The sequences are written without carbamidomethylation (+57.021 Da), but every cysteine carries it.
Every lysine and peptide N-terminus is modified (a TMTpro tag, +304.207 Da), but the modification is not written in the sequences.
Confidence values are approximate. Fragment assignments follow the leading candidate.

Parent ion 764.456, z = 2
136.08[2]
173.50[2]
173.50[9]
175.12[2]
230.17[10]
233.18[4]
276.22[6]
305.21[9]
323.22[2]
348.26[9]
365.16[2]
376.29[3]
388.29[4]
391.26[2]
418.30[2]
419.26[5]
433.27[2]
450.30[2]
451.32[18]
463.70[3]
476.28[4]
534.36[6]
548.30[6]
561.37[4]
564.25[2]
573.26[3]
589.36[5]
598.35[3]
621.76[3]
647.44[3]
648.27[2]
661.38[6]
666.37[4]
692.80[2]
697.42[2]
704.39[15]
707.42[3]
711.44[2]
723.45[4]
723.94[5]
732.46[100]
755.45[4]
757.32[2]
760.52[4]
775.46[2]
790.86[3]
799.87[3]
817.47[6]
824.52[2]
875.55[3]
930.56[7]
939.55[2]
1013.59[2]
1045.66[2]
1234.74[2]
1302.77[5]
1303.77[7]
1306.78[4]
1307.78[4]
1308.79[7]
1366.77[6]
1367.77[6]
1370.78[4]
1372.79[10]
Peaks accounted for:
451.32	y1 +K
598.35	y2 +M[+15.9949]
711.44	y3 +L
824.52	y4 +L
939.55	y5 +D
419.26	b1 +N
476.28	b2 +G
589.36	b3 +I
704.39	b4 +D
817.47	b5 +L
930.56	b6 +L
534.36	y2-CH4SO
647.44	y3-CH4SO
760.52	y4-CH4SO
875.55	y5-CH4SO
1045.66	y7-CH4SO
1013.59	b7-CH4SO
391.26	a1
561.37	a3
732.46	precursor-CH4SO 2+
755.45	precursor-H2O 2+
305.21	whole tag
Best hit: NGIDLLM[+15.9949]K (0.99)
PTMs: oxidation on M7
Molecular formula: C55[13C]14H120N12[15N]4O19S
Matched intensity: 55%
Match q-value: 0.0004
Protein match: Actin-related protein 2/3 complex subunit 5-like protein (Arpc5l, A1L108)
Position in protein: 103-110
Species: Rattus norvegicus
Precursor neutral mass: 1526.897 Da
Order not fixed by the main ion series: none

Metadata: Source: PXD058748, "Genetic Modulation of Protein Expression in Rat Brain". The specimen is from Rattus norvegicus. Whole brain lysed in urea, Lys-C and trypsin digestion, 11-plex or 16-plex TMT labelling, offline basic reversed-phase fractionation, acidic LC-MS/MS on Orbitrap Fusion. Sample details: material: whole brain. Digested with trypsin. Acquisition: HCD on Orbitrap Fusion.